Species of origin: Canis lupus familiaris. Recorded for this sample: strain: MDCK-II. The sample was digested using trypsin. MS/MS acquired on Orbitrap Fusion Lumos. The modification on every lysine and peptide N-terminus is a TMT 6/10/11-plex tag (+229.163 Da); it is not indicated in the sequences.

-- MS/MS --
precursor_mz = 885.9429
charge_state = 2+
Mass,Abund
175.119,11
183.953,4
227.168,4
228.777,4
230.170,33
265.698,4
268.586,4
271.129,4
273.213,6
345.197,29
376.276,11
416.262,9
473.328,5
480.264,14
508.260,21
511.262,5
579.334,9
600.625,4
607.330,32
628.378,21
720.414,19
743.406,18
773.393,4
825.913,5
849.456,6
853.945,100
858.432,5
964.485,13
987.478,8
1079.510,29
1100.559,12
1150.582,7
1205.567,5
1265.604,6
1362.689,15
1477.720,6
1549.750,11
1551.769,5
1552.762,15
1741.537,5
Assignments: 175.119 [y1 +R]; 345.197 [b1 +D]; 508.260 [b2 +Y]; 607.330 [b3 +V]; 720.414 [b4 +I]; 849.456 [b5 +E]; 964.485 [b6 +D]; 1079.510 [b7 +D]; 1265.604 [b9 +VS]; 628.378 [y6-CH4SO]; 743.406 [y7-CH4SO]; 858.432 [y8-CH4SO]; 987.478 [y9-CH4SO]; 1100.559 [y10-CH4SO]; 1362.689 [y12-CH4SO]; 480.264 [a2]; 579.334 [a3]; 853.945 [precursor-CH4SO++]; 230.170 [intact tag]
Peptide: DYVIEDDVSM[Oxidation]AIR
Confidence: very high, 99%
PTMs: oxidation on M10; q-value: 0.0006; Protein match: DNA replication licensing factor MCM2 (MCM2, A0A8C0TZW4); Organism: Canis lupus; Precursor neutral mass: 1769.871 Da